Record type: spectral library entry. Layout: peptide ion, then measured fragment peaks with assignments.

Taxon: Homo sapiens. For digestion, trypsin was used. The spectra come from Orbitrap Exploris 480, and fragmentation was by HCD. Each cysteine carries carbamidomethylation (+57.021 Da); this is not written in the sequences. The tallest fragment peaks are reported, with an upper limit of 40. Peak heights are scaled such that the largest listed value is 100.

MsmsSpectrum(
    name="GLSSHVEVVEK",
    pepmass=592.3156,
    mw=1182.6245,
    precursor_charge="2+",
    peak_list={
    110.071: (42, "H immonium"),
    119.081: 39,
    120.080: 23,
    129.102: (89, "y1-18"),
    130.085: (61, "y1-17"),
    136.075: 32,
    143.117: (78, "a2"),
    147.112: (100, "y1"),
    171.112: (61, "b2"),
    175.118: 22,
    201.121: (27, "internal LS"),
    230.113: 33,
    237.122: 68,
    240.134: (20, "b3-18"),
    258.144: (51, "b3"),
    265.116: 24,
    276.154: (30, "y2"),
    420.233: (30, "y7(2+)"),
    482.234: (17, "b5"),
    507.262: (30, "y9(2+)"),
    535.281: 20,
    540.238: 16,
    581.301: (22, "b6"),
    634.349: 23,
    636.336: 23,
    637.332: 27,
    702.403: (28, "y6"),
    710.344: (32, "b7"),
    722.318: 21,
    737.377: 25,
    738.378: 56,
    759.346: 21,
    809.412: (38, "b8"),
    852.422: 25,
    908.491: 24,
    920.497: 19,
    953.467: 51,
    966.490: 29,
    1013.477: 27,
    1070.453: 69
}
)
ID confidence: confident, 99%

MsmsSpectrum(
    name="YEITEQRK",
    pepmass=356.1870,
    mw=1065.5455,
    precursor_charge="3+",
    peak_list={
    119.048: 8,
    120.080: 2,
    129.065: 3,
    129.101: (11, "y1-18"),
    130.085: (4, "y1-17"),
    132.080: 2,
    136.075: (100, "Y immonium"),
    147.043: 10,
    147.112: (8, "y1"),
    159.091: 4,
    161.091: 3,
    175.118: 7,
    182.115: 3,
    187.087: 4,
    187.142: (5, "internal IT-28"),
    197.127: (12, "internal IT-18"),
    199.106: 6,
    199.179: 3,
    202.085: 3,
    215.137: (23, "internal IT"),
    216.097: 3,
    230.127: 4,
    231.096: (3, "internal TE"),
    265.116: (11, "a2"),
    286.138: 3,
    293.112: (3, "b2"),
    303.175: 3,
    331.183: (11, "y5(2+)"),
    387.722: (5, "y6(2+)"),
    431.269: (13, "y3"),
    434.236: 2,
    443.240: (9, "y7-18(2+)"),
    466.250: 6,
    522.290: 3,
    533.265: 7,
    547.306: 3,
    560.312: (14, "y4"),
    595.289: 6,
    644.333: (4, "y5-17"),
    661.358: (32, "y5")
}
)
ID confidence: confident, 99%

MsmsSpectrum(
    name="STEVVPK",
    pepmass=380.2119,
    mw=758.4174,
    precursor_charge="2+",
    peak_list={
    110.071: 10,
    116.070: 22,
    129.065: 8,
    129.101: (44, "y1-18"),
    130.086: (18, "y1-17"),
    143.081: 33,
    147.112: (36, "y1"),
    161.091: (18, "a2"),
    171.075: (20, "b2-18"),
    173.128: 8,
    175.118: 6,
    183.112: 10,
    188.102: 22,
    189.086: (9, "b2"),
    197.127: 7,
    198.086: 8,
    199.107: 10,
    201.122: 8,
    211.106: 9,
    216.097: 11,
    226.154: (10, "y2-18"),
    229.116: 6,
    237.086: 7,
    244.164: (68, "y2"),
    248.160: 17,
    269.158: 6,
    270.142: 6,
    297.153: 7,
    300.118: (6, "b3-18"),
    327.200: 10,
    343.233: (8, "y3"),
    345.211: 100,
    348.207: 11,
    371.210: (6, "precursor-18(2+)"),
    442.301: (5, "y4"),
    444.279: 39,
    543.348: 10,
    571.342: (10, "y5"),
    573.334: 7,
    654.381: (6, "y6-18")
}
)
ID confidence: probable, 90%

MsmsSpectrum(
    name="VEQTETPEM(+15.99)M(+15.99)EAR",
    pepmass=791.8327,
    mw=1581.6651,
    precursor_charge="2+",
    peak_list={
    175.118: (19, "y1"),
    201.123: (34, "a2"),
    212.102: 19,
    213.086: 12,
    229.116: (41, "b2"),
    230.114: 18,
    240.096: 15,
    246.155: (25, "y2"),
    258.107: 17,
    323.132: 13,
    341.144: 19,
    357.174: (30, "b3"),
    367.158: 30,
    448.186: (18, "y7(2+)"),
    458.224: (15, "b4"),
    668.773: (14, "y11-18(2+)"),
    669.272: (14, "y5"),
    671.284: (31, "b6-17"),
    675.301: 14,
    711.309: 14,
    719.807: 81,
    720.310: 82,
    767.362: (33, "b7-18"),
    831.360: (88, "y7-64"),
    868.412: 16,
    895.359: (100, "y7"),
    897.357: 16,
    932.404: (52, "y8-64"),
    958.418: 18,
    996.410: (42, "y8"),
    997.439: (28, "b9-64"),
    998.425: 16,
    1061.451: (20, "b9"),
    1072.453: 46,
    1098.501: 12,
    1125.445: (17, "y9"),
    1162.505: (35, "y10-64"),
    1226.495: (23, "y10"),
    1227.516: 16,
    1341.562: 43
}
)
ID confidence: confident, 99%